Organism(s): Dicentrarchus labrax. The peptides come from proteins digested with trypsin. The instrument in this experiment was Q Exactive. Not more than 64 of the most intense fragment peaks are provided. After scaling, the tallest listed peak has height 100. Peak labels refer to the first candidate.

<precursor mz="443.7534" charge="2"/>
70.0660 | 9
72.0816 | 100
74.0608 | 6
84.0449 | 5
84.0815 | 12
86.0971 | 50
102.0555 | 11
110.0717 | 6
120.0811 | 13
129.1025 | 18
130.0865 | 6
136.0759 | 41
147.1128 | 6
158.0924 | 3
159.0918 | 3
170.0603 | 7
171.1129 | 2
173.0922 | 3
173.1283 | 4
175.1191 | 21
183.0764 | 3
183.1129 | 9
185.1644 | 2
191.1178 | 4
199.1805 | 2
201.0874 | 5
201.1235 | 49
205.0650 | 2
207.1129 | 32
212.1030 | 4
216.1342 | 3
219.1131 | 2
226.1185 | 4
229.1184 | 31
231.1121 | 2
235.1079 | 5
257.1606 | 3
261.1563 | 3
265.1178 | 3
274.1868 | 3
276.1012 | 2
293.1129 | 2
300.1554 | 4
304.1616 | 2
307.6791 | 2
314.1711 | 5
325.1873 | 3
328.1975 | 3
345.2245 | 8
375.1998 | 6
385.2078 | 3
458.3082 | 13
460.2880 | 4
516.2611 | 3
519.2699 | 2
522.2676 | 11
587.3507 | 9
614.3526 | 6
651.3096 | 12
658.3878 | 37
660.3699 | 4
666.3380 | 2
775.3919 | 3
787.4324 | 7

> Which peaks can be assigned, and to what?
72.0816,V immonium
84.0449,E-H2O immonium
86.0971,L/I immonium
102.0555,E immonium
158.0924,y1-NH3
171.1129,int. AV
173.0922,int. EA-CO
175.1191,y1
183.0764,int. EA-H2O
201.0874,int. EA
201.1235,a2
229.1184,b2
257.1606,y2-NH3
274.1868,y2
300.1554,b3
314.1711,int. AEL
328.1975,y3-NH3
345.2245,y3
385.2078,int. AELA
458.3082,y4
587.3507,y5
658.3878,y6
787.4324,y7

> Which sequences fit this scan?
VEAELAVR (confidence 99%)

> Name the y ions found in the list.
y1, y2, y3, y4, y5, y6 and y7.

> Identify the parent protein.
Huntingtin-interacting protein 1-related protein (hip1, A0A8C4DZM6), residues 587 to 594.

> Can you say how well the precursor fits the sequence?
Since the calculated m/z is 443.7533, the error works out to +0.3 ppm.